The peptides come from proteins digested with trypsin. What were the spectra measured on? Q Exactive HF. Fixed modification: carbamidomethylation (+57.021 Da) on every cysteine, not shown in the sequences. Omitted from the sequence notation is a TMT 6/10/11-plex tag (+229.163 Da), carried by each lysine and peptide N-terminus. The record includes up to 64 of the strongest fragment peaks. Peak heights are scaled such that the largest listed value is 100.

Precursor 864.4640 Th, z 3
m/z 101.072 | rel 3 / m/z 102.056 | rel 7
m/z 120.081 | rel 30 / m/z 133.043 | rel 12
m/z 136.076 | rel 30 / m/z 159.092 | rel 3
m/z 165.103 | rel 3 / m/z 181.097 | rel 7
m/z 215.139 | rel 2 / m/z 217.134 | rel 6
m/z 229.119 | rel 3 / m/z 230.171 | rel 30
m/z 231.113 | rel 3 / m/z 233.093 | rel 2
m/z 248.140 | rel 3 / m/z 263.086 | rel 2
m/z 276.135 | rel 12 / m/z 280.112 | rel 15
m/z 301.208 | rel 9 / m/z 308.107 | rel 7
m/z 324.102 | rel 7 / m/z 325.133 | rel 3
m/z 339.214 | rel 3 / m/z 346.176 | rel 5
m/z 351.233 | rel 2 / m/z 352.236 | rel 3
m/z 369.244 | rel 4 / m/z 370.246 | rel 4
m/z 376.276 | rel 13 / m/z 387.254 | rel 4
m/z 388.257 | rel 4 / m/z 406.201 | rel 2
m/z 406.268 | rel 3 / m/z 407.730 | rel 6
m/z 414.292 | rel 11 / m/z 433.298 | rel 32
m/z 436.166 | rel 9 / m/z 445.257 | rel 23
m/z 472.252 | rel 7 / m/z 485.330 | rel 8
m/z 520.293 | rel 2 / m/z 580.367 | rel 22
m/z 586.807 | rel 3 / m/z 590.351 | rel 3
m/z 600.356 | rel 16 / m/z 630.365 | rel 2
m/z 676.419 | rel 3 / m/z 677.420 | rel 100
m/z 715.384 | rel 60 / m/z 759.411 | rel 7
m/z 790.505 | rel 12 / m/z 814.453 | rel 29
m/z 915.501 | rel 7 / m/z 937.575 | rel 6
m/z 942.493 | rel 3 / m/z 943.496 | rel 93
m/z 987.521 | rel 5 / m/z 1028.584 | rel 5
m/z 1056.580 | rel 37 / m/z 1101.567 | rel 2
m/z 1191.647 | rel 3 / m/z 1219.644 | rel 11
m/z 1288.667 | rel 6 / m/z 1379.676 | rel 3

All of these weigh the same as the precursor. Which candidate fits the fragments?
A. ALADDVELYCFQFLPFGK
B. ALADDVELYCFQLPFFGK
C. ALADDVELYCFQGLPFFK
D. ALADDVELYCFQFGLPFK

A, namely ALADDVELYCFQFLPFGK.

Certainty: 99%
Peaks accounted for:
y1	376.276
y2	433.298
y3	580.367
y4	677.420
y4^2	339.214
y5	790.505
y6	937.575
b1	301.208
b2	414.292
b3	485.330
b4	600.356
b5	715.384
b6	814.453
b7	943.496
b8	1056.580
b9	1219.644
b10	1379.676
a7	915.501
a8	1028.584
a9	1191.647
internal VE	229.119
internal FQ-CO	248.140
internal FQ	276.135
internal CF-CO	280.112
internal CF	308.107
internal YC	324.102
internal ELY	406.201
internal CFQ	436.166
immonium Q	101.072
immonium E	102.056
immonium F	120.081
immonium C(cam)	133.043
immonium Y	136.076
tag ion	230.171